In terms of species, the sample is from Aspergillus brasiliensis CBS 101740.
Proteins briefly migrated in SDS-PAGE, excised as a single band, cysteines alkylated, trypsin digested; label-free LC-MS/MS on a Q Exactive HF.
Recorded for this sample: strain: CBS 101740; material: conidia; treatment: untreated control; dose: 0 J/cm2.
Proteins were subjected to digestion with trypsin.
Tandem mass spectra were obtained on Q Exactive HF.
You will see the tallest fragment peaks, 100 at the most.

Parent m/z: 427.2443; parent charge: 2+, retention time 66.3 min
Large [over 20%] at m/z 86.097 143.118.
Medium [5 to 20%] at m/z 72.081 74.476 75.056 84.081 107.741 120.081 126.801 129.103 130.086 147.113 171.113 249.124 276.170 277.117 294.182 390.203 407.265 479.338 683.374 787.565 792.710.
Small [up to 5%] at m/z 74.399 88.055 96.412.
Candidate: GIEFLFK (prob. 0.98)
Backbone bonds with an ion: 4 of 6
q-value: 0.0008
Protein: Dihydrolipoyl dehydrogenase (ASPBRDRAFT_195411, A0A1L9UMB4)
Residues: 144-150
Species: Aspergillus brasiliensis
Precursor neutral mass: 852.474 Da
Assigned peaks: {"84.081": "imm K-NH3", "86.097": "imm L/I", "120.081": "imm F", "129.103": "y1-H2O", "130.086": "y1-NH3", "143.118": "a2", "147.113": "y1", "171.113": "b2", "249.124": "internal EF-CO", "276.170": "y2-H2O", "277.117": "internal EF", "294.182": "y2", "390.203": "internal IEF", "407.265": "y3", "683.374": "y5"}